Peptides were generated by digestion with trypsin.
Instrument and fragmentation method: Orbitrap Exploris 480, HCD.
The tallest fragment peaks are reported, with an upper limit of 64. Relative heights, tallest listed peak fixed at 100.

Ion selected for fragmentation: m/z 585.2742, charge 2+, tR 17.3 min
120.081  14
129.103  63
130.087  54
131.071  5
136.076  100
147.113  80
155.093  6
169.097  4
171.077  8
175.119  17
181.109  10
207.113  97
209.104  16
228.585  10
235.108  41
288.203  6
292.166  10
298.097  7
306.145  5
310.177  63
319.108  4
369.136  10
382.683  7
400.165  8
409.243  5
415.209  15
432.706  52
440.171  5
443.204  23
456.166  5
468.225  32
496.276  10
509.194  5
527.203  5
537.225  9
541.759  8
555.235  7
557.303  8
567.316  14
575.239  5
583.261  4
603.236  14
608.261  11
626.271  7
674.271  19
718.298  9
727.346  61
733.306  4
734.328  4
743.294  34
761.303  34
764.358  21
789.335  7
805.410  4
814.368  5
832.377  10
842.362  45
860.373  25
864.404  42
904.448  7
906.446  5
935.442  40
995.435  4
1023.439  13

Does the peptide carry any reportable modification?
Yes, list carbamidomethylation on C5.

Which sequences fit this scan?
SFAHC(+57.02)ASVYK (99%)

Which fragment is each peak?
136.076: imm(Y) | 207.113: a2 | 147.113: y1 | 129.103: y1-H2O | 310.177: y2 | 727.346: y6 | 130.087: y1-NH3 | 432.706: y7²⁺ | 842.362: b8-H2O | 864.404: y7 | 235.108: b2 | 935.442: y8 | 743.294: b7-H2O | 761.303: b7 | 468.225: y8²⁺ | 860.373: b8 | 443.204: b4 | 674.271: b6 | 209.104: AH internal | 415.209: a4 | 603.236: b5 | 567.316: y5 | 120.081: imm(F) | 1023.439: b9 | 369.136: AHC(+57.02) internal | 292.166: y2-H2O | 181.109: AH-CO internal | 832.377: a8 | 496.276: y4 | 541.759: y9²⁺ | 298.097: HC(+57.02) internal | 306.145: b3 | 575.239: a5 | 409.243: y3 | 456.166: HC(+57.02)AS internal | 440.171: AHC(+57.02)A internal | 733.306: a7 | 319.108: C(+57.02)AS internal

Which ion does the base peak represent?
It is imm(Y) at m/z 136.076: the immonium ion of tyrosine.

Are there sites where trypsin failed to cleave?
None present.